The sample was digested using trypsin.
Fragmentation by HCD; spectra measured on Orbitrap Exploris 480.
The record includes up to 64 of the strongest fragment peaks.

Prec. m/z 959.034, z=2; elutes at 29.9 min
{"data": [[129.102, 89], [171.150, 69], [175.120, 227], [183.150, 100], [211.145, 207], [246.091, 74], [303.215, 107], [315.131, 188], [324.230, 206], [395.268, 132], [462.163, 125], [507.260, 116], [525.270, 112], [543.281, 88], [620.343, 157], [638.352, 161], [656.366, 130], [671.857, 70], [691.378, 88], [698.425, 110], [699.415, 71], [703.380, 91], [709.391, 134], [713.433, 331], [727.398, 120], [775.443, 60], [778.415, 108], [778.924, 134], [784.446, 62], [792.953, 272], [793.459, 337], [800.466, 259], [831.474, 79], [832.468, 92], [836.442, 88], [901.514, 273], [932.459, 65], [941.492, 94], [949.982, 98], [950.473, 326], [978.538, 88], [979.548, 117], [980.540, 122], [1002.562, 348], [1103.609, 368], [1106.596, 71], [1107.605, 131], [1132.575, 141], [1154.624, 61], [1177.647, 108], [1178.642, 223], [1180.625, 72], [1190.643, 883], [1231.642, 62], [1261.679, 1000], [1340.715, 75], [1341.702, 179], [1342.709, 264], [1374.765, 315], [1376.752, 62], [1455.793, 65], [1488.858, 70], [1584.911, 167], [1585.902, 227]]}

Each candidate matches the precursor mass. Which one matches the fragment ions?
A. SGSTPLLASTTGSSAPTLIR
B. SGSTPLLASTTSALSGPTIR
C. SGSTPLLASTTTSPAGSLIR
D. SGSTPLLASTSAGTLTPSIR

Answer: C
The b and y ion matches total 12 for A, 12 for B, 14 for C and 11 for D.

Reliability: fairly high
Marked peaks:
ion	m/z
y1	175.120
y7	713.433
y8	800.466
y9	901.514
y10	1002.562
y11	1103.609
y12	1190.643
y13	1261.679
y14	1374.765
y16	1584.911
y16^2+	792.953
b6	543.281
b7	656.366
b8	727.398
y16-NH3^2+	784.446
b4-H2O	315.131
b6-H2O	525.270
b7-H2O	638.352
b8-H2O	709.391
int PL-CO	183.150
int PL	211.145
int PLL	324.230
int PLLA	395.268
y16^2+ 13C	793.459
y16 13C	1585.902
Likely co-fragmented peptide: NMDTLYAQFKAEAEKR, 2+, precursor 957.98. Ions: b2 246.091, y2 303.215, y6 703.380, y7 831.474, y8 978.538, y9 1106.596